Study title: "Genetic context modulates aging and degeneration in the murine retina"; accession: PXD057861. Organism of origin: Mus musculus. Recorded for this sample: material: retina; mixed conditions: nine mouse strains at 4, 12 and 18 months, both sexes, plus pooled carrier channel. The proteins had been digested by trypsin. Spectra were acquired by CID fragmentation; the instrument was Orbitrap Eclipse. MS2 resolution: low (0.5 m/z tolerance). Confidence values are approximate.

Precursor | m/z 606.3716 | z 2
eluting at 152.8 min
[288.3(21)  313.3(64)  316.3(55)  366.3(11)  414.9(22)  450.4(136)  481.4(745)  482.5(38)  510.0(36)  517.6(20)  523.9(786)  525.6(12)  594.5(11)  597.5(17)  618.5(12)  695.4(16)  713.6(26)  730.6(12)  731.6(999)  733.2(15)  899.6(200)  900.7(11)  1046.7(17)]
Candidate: (+304.21)-LVTIPAFF [99%]
Mods: a TMTpro tag on the N-terminus; Formula: C55[13C]7H95N9[15N]2O13; Theoretical neutral mass: 1210.7286 Da; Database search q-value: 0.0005; Measured neutral mass: 1210.729 Da; Stretches of unproven order: L1-V2, P5-A6
Peak labels:
313.3 → y2 +FF
481.4 → y4 +PA
517.6 → b2 +(+304.21)-LV
618.5 → b3 +T
731.6 → b4 +I
899.6 → b6 +PA
366.3 → y3-H2O
713.6 → b4-H2O
482.5 → y4+i
900.7 → b6+i